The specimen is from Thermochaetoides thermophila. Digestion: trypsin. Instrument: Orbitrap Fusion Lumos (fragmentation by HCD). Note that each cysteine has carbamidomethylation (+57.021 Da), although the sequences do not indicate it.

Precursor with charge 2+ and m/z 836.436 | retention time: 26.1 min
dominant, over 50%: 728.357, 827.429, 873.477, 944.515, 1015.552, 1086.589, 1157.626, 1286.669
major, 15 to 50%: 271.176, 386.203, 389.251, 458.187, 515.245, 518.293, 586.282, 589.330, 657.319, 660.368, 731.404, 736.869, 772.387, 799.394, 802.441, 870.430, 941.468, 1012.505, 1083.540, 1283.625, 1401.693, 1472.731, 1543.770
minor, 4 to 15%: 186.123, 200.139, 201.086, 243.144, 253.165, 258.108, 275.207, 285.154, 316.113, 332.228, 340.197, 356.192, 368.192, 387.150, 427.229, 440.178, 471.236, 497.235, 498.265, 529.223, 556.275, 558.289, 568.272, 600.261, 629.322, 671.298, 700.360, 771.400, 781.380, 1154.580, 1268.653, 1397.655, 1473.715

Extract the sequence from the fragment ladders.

Converting the precursor at m/z 836.436 (2+) to neutral mass gives 1670.857 Da.

y series, C-terminal residue first, counted from water plus a proton (19.018):
y2 275.207: +256.189 = maybe K + K
y3 332.228: +57.021 = G
y4 389.251: +57.023 = G
y5 518.293: +129.042 = E
y6 589.330: +71.037 = A
y7 660.368: +71.038 = A
y8 731.404: +71.036 = A
y9 802.441: +71.037 = A
y10 873.477: +71.036 = A
y11 944.515: +71.038 = A
y12 1015.552: +71.037 = A
y13 1086.589: +71.037 = A
y14 1157.626: +71.037 = A
y15 1286.669: +129.043 = E
y16 1401.693: +115.024 = D
y17 1472.731: +71.038 = A
y18 1543.770: +71.039 = A
Subtracting the last y ion from MH+: 128.09 = K

b series | from N-terminus | start H+ (1.007):
b2 200.139: +199.132 = a gap that may be A + K (this step gives no order)
b3 271.176: +71.037 = A
b4 386.203: +115.027 = D
b5 515.245: +129.042 = E
b6 586.282: +71.037 = A
b7 657.319: +71.037 = A
b8 728.357: +71.038 = A
b9 799.394: +71.037 = A
b10 870.430: +71.036 = A
b11 941.468: +71.038 = A
b12 1012.505: +71.037 = A
b13 1083.540: +71.035 = A
b14 1154.580: +71.040 = A
b15 1283.625: +129.045 = E
b? 1397.655: +114.030 = maybe N, or G + G
Interval from the last b ion to the full peptide (MH+ less H2O): 256.20 = maybe K + K

From these steps alone: KAADEAAAAAAAAAEGG[gap 256.189].

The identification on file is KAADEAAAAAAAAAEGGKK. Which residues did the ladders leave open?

- KK: calculated 256.190, observed 256.189
The whole peptide comes to 1670.859 Da, against 1670.857 measured.

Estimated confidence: confident
Fragment matches:
186.12  internal GK
200.14  b2
201.09  internal EA
243.14  internal GGK
253.17  b3-H2O
258.11  internal AAD
271.18  b3
275.21  y2
285.15  internal AAAA
316.11  internal ADE
332.23  y3
368.19  b4-H2O
386.20  b4
387.15  internal AADE
389.25  y4
471.24  b11++
497.24  b5-H2O
515.25  b5
518.29  y5
558.29  a6
568.27  b6-H2O
586.28  b6
589.33  y6
629.32  a7
657.32  b7
660.37  y7
700.36  a8
728.36  b8
731.40  y8
736.87  y17++
771.40  a9
772.39  y18++
781.38  b9-H2O
799.39  b9
802.44  y9
827.43  parent-H2O++
870.43  b10
873.48  y10
941.47  b11
944.52  y11
1012.51  b12
1015.55  y12
1083.54  b13
1086.59  y13
1154.58  b14
1157.63  y14
1268.65  y15-H2O
1283.63  b15
1286.67  y15
1397.66  b17
1401.69  y16
1472.73  y17
1543.77  y18